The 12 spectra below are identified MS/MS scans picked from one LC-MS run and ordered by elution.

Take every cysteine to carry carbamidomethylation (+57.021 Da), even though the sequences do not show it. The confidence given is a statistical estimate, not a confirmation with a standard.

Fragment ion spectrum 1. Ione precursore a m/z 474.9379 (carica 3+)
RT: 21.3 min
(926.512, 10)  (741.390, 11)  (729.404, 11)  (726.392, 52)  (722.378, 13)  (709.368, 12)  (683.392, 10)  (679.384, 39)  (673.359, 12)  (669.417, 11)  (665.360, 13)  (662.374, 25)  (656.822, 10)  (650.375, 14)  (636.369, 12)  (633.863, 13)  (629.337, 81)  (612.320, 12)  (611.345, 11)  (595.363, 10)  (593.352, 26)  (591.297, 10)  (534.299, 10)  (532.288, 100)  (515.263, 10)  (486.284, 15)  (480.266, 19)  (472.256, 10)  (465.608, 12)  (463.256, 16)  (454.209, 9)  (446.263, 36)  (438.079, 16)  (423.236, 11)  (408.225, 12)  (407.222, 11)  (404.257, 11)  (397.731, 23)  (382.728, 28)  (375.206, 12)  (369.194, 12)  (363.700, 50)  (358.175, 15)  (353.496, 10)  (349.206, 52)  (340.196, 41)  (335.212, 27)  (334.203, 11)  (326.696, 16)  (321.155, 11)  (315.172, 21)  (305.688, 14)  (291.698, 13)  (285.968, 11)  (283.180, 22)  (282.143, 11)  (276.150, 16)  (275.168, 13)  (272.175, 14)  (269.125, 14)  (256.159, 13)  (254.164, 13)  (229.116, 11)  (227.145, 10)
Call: RRPSLSPPPPYR, almost certain
Theoretical neutral mass: 1421.7892 Da; Residues whose order the peaks leave open: R2-S4, P9-R12
Peak assignments: 532.288 is y4, 629.337 is y5, 315.172 is y5(2+), 726.392 is y6, 363.700 is y6(2+), 407.222 is y7(2+), 926.512 is y8, 633.863 is y11(2+), 305.688 is b5(2+), 349.206 is b6(2+), 397.731 is b7(2+), 446.263 is b8(2+), 321.155 is y2-NH3, 515.263 is y4-NH3, 612.320 is y5-NH3, 709.368 is y6-NH3, 480.266 is b4-NH3, 593.352 is b5-NH3, 534.299 is b10-H2O(2+), 282.143 is SPP internal, 358.175 is PPY internal

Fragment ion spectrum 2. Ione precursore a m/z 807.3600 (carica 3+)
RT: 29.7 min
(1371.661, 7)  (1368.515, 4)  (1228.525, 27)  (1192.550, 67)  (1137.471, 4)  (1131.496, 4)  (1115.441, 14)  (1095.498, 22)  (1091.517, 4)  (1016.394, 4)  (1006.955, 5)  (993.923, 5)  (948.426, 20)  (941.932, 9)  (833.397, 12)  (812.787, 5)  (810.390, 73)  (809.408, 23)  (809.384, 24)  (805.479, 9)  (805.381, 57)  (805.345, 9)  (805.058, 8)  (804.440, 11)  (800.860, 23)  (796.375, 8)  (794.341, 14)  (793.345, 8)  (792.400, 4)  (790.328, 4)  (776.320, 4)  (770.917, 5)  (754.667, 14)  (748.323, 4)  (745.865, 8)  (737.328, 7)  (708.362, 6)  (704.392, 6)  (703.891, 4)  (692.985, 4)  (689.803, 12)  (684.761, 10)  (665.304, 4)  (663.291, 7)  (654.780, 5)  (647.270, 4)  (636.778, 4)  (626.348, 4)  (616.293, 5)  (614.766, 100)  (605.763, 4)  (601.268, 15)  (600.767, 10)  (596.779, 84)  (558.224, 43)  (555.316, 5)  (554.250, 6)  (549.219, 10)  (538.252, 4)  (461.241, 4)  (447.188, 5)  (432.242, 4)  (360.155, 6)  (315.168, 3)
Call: SASYEHTSHDLPFDSENAGVEK, highly likely
Theoretical neutral mass: 2419.0564 Da; Residues whose order the peaks leave open: S1-A2, S3-E5, H6-T7, S8-D10, S15-A18, G19-K22
Peak assignments: 432.242 is y4, 833.397 is y8, 948.426 is y9, 1095.498 is y10, 1192.550 is y11, 596.779 is y11(2+), 941.932 is y17(2+), 1131.496 is y20(2+), 754.667 is y20(3+), 776.320 is b7, 1115.441 is b10, 558.224 is b10(2+), 1228.525 is b11, 614.766 is b11(2+), 663.291 is b12(2+), 794.341 is b14(2+), 549.219 is b10-H2O(2+), 605.763 is b11-H2O(2+), 748.323 is a7, 360.155 is PFD internal, 447.188 is PFDS internal

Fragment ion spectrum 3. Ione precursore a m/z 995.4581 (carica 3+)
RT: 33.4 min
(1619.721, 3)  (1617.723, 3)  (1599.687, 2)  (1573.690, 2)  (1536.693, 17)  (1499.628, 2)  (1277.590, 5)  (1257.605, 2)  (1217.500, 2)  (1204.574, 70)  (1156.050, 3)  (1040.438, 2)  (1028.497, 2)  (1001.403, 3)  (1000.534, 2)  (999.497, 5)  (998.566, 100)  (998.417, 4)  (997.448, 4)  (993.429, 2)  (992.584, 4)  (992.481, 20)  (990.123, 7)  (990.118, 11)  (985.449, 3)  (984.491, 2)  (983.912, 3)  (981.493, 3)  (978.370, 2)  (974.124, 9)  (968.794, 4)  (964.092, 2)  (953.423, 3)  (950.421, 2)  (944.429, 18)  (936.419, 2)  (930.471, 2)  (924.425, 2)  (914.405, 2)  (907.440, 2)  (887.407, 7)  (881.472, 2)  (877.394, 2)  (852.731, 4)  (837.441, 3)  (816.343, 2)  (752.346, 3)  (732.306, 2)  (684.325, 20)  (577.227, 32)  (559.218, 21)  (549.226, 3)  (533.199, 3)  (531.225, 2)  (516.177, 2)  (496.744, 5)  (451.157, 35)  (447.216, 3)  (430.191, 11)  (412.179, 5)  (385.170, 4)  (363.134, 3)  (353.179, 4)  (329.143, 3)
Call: DVNTM[+15.9949]PGPTQNM[+15.9949]LSVPYDVSSGGGVHHR, highly likely
Theoretical neutral mass: 2983.3553 Da; Residues whose order the peaks leave open: D1-N3, G7-T9, Q10-N11, M12-V15, P16-V19, S20-R28
Peak assignments: 447.216 is y9(2+), 684.325 is y13(2+), 907.440 is y17(2+), 1028.497 is y19(2+), 1156.050 is y22(2+), 1204.574 is y23(2+), 329.143 is b3, 430.191 is b4, 577.227 is b5, 1617.723 is b15, 1536.693 is y15-NH3, 412.179 is b4-H2O, 559.218 is b5-H2O, 1040.438 is b10-NH3, 1599.687 is b15-H2O, 974.124 is prec-CH4SO(3+), 353.179 is PGPT internal, 363.134 is NTM[+15.9949] internal

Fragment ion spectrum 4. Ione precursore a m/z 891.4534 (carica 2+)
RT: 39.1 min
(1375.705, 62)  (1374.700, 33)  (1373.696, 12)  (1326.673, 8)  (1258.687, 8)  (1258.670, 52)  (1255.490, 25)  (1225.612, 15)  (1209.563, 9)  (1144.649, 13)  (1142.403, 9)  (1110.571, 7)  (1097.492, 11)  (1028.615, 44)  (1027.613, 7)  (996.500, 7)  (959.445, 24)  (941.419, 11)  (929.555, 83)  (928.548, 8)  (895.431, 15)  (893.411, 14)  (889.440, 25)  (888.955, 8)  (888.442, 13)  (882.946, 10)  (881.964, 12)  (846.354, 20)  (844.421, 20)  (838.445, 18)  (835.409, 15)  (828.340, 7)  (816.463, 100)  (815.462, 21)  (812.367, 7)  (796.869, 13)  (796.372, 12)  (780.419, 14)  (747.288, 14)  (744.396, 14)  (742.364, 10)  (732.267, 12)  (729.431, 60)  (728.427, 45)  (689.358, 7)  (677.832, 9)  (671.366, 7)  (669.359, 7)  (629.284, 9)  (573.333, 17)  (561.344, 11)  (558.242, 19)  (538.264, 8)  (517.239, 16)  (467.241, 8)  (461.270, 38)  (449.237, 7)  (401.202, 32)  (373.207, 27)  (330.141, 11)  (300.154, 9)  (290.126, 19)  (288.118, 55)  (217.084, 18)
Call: VTNLEDASEHIGEVLR, highly likely
Theoretical neutral mass: 1780.8955 Da; Residues whose order the peaks leave open: V1-L4, A7-E9, H10-I11, G12-R16
Peak assignments: 573.333 is y5, 1110.571 is y10, 1225.612 is y11, 677.832 is y12(2+), 959.445 is b9, 1209.563 is b11, 812.367 is b8-H2O, 941.419 is b9-H2O, 882.946 is prec-NH3(2+)

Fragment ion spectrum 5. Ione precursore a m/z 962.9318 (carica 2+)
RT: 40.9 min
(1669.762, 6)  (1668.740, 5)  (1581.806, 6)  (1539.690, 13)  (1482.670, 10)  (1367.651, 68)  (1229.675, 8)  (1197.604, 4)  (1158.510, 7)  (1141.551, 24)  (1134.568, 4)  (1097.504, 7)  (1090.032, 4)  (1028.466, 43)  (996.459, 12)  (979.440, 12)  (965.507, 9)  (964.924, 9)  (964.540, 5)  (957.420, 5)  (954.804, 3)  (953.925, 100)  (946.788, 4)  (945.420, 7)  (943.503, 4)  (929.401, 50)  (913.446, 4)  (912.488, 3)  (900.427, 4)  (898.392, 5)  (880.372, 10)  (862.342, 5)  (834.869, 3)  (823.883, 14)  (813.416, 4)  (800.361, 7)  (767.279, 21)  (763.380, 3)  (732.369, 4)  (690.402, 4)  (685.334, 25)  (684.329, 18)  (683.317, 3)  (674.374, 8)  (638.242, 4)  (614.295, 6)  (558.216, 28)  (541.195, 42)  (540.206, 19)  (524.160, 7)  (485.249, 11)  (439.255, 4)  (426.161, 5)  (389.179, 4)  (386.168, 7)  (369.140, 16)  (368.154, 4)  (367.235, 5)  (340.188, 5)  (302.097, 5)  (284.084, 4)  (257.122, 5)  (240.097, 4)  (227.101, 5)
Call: QQEGDPELVEDAEFYR, almost certain
Theoretical neutral mass: 1923.8487 Da; Residues whose order the peaks leave open: P6-E7, F14-R16
Peak assignments: 485.249 is y3, 614.295 is y4, 685.334 is y5, 800.361 is y6, 929.401 is y7, 1028.466 is y8, 1141.551 is y9, 1367.651 is y11, 684.329 is y11(2+), 1482.670 is y12, 1539.690 is y13, 1668.740 is y14, 834.869 is y14(2+), 257.122 is b2, 386.168 is b3, 558.216 is b5, 996.459 is b9, 240.097 is b2-NH3, 368.154 is b3-H2O, 369.140 is b3-NH3, 426.161 is b4-NH3, 540.206 is b5-H2O, 541.195 is b5-NH3, 638.242 is b6-NH3, 767.279 is b7-NH3, 880.372 is b8-NH3, 979.440 is b9-NH3, 953.925 is prec-H2O(2+), 227.101 is PE internal, 302.097 is EGD internal, 340.188 is PEL internal, 439.255 is PELV internal

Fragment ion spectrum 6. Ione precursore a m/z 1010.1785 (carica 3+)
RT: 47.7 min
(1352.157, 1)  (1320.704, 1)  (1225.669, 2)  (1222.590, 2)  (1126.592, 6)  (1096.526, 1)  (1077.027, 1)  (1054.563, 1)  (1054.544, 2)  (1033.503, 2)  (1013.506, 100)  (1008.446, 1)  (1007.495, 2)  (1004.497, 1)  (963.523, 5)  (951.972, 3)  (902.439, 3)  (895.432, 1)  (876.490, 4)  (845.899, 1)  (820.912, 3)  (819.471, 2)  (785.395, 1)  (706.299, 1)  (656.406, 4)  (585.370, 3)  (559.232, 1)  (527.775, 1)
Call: LIVEDTDTSRPNDIAYVYSGYAPLSIR, highly likely
Theoretical neutral mass: 3027.5189 Da; Residues whose order the peaks leave open: L1-V3, E4-I14, P23-R27
Peak assignments: 585.370 is y5, 656.406 is y6, 819.471 is y7, 876.490 is y8, 963.523 is y9, 1126.592 is y10, 1225.669 is y11, 1352.157 is y24(2+), 785.395 is b14(2+), 820.912 is b15(2+), 902.439 is b16(2+), 951.972 is b17(2+), 1033.503 is b18(2+), 1077.027 is b19(2+), 1222.590 is b22(2+), 1096.526 is b20-H2O(2+), 1004.497 is prec-NH3(3+)

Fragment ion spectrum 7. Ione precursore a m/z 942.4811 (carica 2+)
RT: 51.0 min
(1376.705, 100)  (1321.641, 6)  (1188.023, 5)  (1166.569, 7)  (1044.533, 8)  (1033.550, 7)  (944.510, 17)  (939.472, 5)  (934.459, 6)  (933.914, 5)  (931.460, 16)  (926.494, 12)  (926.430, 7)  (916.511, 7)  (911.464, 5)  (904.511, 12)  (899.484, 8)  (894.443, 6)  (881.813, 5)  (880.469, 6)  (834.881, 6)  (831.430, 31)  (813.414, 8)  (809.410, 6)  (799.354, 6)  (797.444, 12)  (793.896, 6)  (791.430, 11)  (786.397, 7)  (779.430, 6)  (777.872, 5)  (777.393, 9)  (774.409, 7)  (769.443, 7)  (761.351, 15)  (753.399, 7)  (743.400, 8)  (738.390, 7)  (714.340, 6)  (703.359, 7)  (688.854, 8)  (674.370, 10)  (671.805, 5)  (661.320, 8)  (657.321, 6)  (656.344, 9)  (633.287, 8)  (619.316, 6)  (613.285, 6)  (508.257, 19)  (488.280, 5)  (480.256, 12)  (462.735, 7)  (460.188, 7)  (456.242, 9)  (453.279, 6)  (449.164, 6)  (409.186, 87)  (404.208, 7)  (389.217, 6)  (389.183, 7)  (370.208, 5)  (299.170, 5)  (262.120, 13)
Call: FNFVPIDELGTYVNQK, highly likely
Theoretical neutral mass: 1882.9465 Da; Residues whose order the peaks leave open: F1-N2, P5-I6, D7-L9, G10-Y12, N14-K16
Peak assignments: 389.217 is y3, 488.280 is y4, 809.410 is y7, 1166.569 is y10, 1376.705 is y12, 688.854 is y12(2+), 738.390 is y13(2+), 262.120 is b2, 409.186 is b3, 508.257 is b4, 1033.550 is y9-H2O

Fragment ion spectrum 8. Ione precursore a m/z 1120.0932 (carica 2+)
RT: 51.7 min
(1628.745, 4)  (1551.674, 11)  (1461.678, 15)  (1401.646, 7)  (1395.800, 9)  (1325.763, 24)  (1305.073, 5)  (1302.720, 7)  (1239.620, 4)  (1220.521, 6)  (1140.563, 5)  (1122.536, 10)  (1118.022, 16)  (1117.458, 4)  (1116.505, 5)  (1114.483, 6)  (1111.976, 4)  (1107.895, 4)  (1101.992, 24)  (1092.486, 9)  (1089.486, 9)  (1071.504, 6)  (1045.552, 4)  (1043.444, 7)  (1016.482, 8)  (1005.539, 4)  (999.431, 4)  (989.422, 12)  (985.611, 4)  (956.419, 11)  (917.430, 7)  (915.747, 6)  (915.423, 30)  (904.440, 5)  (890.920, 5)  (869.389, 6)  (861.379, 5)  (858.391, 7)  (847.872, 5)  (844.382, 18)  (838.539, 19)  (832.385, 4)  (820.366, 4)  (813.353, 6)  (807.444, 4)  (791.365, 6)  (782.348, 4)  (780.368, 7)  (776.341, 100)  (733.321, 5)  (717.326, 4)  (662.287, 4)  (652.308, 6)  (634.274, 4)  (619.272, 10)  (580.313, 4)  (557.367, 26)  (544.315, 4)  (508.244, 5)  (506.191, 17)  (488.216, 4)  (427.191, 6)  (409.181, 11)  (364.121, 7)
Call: VAGMEDLQAPQNFPLAPLSIK, highly likely
Theoretical neutral mass: 2238.1718 Da; Residues whose order the peaks leave open: V1-E5, D6-Q8, P10-N12, P14-A16, P17-K21
Peak assignments: 557.367 is y5, 838.539 is y8, 985.611 is y9, 1395.800 is y13, 488.216 is b5, 844.382 is b8, 915.423 is b9, 1401.646 is b13, 1122.536 is b11-H2O

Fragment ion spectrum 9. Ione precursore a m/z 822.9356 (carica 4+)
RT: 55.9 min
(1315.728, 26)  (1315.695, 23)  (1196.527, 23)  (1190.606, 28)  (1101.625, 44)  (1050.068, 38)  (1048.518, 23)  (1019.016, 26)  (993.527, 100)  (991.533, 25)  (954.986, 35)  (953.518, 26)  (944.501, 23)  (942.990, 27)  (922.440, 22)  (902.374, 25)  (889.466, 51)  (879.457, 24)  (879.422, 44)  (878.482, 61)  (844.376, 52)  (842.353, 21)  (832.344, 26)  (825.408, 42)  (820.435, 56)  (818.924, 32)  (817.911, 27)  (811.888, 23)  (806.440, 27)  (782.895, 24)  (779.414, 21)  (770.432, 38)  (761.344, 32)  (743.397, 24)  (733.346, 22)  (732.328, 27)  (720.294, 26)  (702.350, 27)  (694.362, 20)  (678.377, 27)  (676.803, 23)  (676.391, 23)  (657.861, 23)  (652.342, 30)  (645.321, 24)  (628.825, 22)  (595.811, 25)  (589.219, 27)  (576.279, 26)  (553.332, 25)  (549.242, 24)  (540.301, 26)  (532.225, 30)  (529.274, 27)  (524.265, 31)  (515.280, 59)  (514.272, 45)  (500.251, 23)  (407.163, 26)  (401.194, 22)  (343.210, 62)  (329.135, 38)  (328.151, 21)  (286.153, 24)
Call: KIVDQSVQEYLTEYLELHPDVLESIISK, highly likely
Theoretical neutral mass: 3287.7177 Da; Residues whose order the peaks leave open: K1-V7, Q8-E9, Y14-L22, E23-K28
Peak assignments: 676.391 is y6, 878.482 is y15(2+), 942.990 is y16(2+), 993.527 is y17(2+), 1050.068 is y18(2+), 770.432 is b7, 514.272 is b9(2+), 1190.606 is b10, 595.811 is b10(2+), 652.342 is b11(2+), 694.362 is b12-NH3(2+)

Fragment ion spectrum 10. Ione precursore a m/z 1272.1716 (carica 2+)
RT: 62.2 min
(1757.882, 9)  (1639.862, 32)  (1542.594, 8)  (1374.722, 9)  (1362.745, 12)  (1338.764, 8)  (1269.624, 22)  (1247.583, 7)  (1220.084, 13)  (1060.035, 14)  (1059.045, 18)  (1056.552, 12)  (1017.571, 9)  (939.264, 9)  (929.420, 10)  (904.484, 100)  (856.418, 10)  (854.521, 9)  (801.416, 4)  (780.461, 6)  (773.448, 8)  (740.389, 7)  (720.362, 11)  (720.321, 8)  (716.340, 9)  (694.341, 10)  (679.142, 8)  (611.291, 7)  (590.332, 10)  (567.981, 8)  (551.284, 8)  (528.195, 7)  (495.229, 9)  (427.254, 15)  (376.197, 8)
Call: VVDIPNSMTVLDELLPISIEM[+15.9949]AK, highly likely
Theoretical neutral mass: 2542.3274 Da; Residues whose order the peaks leave open: V1-I4, P5-M8, T9-V10, D12-L14, P16-I17, S18-K23
Peak assignments: 694.341 is y6, 904.484 is y8, 1017.571 is y9, 1374.722 is y12, 1059.045 is y19(2+), 427.254 is b4, 856.418 is b8, 1056.552 is b10, 1639.862 is b15

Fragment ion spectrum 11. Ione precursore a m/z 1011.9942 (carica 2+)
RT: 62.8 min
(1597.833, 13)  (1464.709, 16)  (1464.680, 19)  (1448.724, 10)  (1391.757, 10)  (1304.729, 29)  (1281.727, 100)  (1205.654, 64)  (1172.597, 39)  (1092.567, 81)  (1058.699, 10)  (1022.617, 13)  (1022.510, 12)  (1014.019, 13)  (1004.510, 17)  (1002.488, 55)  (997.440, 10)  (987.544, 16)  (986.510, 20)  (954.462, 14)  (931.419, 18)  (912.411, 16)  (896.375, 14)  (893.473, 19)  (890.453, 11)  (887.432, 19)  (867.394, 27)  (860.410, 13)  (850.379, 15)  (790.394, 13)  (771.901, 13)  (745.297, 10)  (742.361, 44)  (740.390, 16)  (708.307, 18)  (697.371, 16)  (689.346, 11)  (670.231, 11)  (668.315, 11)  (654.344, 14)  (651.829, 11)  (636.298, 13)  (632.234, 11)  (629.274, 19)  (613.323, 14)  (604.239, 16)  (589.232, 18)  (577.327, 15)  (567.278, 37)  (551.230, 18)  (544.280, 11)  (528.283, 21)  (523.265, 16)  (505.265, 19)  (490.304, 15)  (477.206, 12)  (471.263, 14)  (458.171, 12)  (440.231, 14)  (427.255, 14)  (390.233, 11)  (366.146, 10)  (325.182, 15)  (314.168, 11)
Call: DENCLSVIAQQLFDSVGK, highly likely
Theoretical neutral mass: 2021.9728 Da; Residues whose order the peaks leave open: D1-L5, A9-Q10, Q11-F13, S15-K18
Peak assignments: 390.233 is y4, 505.265 is y5, 893.473 is y8, 1092.567 is y10, 1205.654 is y11, 1304.729 is y12, 1391.757 is y13, 632.234 is b5, 931.419 is b8, 1004.510 is y9-NH3, 604.239 is a5
Further peaks fit a co-eluting peptide: EAILDAEPYPILGLFSFK, charge 2, m/z 1012.04; its peaks: 314.168 is b3, 427.255 is b4, 528.283 is y4, 613.323 is b6, 742.361 is b7, 1281.727 is y11

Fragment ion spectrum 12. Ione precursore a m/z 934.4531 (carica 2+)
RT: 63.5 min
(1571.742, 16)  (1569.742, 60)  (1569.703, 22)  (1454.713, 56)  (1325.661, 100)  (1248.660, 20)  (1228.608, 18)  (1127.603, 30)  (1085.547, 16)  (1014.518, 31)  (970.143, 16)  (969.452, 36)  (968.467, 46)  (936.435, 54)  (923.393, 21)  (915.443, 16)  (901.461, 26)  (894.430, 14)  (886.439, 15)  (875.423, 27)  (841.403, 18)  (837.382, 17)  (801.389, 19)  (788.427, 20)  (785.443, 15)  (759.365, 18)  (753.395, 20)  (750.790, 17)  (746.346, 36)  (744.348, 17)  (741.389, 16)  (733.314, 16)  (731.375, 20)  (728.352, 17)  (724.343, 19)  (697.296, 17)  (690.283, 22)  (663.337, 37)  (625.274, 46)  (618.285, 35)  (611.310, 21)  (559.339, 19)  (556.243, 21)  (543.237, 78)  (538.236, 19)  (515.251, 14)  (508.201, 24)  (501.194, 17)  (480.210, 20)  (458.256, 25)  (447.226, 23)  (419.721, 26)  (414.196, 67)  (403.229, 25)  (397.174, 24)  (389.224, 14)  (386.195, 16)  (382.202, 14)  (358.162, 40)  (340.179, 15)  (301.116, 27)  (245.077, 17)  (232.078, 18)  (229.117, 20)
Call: ANLDEPFLMLVSMMEK, almost certain
Theoretical neutral mass: 1866.8930 Da; Residues whose order the peaks leave open: A1-L3, F7-L8, M9-L10, M13-K16
Peak assignments: 538.236 is y4, 625.274 is y5, 724.343 is y6, 968.467 is y8, 1228.608 is y10, 1325.661 is y11, 663.337 is y11(2+), 1454.713 is y12, 1569.742 is y13, 414.196 is b4, 543.237 is b5, 397.174 is b4-NH3, 358.162 is LDE internal

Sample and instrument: The sample was prepared from Arabidopsis thaliana. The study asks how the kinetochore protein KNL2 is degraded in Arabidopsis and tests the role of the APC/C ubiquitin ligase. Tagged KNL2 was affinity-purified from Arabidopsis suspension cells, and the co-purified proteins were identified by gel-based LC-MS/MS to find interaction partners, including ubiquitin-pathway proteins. Sample details: extract: IgG bead affinity purification, in-gel tryptic digest. Proteins were digested with trypsin. For these measurements the instrument was maXis.